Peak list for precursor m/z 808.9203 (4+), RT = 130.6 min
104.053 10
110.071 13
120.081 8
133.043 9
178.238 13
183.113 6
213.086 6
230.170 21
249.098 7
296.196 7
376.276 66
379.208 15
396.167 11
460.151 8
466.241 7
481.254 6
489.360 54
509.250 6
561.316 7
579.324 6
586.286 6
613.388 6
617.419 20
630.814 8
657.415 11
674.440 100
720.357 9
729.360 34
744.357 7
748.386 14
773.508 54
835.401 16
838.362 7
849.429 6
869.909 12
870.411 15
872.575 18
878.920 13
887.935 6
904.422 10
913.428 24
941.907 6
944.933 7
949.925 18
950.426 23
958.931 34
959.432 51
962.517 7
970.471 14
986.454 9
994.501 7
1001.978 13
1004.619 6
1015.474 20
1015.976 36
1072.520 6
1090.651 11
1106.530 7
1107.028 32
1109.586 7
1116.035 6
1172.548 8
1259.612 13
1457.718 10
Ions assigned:
104.053	immonium M
110.071	immonium H
133.043	immonium C(cam)
213.086	int. PD
230.170	intact tag
376.276	y1
379.208	b3
460.151	int. PDSC[Carbamidomethyl]
466.241	b4
489.360	y2
561.316	b5-H2O
579.324	b5
586.286	b16(3+)
617.419	y3
657.415	y4-NH3
674.440	y4
720.357	b13-H2O(2+)
729.360	b13(2+)
773.508	y5
835.401	b15(2+)
869.909	b16-H2O(2+)
870.411	b16-NH3(2+)
872.575	y6
878.920	b16(2+)
949.925	b17-H2O(2+)
950.426	b17-NH3(2+)
958.931	b17(2+)
959.432	b17(2+) 13C
994.501	b9
1015.474	b18(2+)
1015.976	b18(2+) 13C
1090.651	y8
1106.530	b20-H2O(2+)
1107.028	b20-NH3(2+)
1172.548	b21-NH3(2+)
1259.612	b11
1457.718	b13
Suggested sequence: IQHSITAQDHQPTPDSC[Carbamidomethyl]IISMVVGQLK[TMT6plex]
Assignment confidence: 0.99
Modifications: carbamidomethylation on C17 and a TMT 6/10/11-plex tag on K27
Monoisotopic mass: 3231.6583 Da
Explained intensity: 77%
Bonds covered: 17 of 26
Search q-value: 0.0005
Source protein: NTF2-related export protein (NUTF2, A0ABI7W8F0)
Residues: 87-113
Species: Felis catus
Observed mass: 3231.652 Da
Stretches of unproven order: I1-H3, T6-D9, H10-Q11, P12-T13, P14-D15, S20-M21

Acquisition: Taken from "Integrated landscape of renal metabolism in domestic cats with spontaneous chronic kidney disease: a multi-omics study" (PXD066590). The sample material stems from Felis catus. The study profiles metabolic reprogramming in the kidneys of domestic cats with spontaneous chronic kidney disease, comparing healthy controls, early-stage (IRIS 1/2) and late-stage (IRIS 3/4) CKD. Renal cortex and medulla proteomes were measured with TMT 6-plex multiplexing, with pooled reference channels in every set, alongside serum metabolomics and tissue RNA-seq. Recorded for this sample: material: kidney medulla. The proteins underwent trypsin digestion. Measured on Orbitrap Fusion Lumos.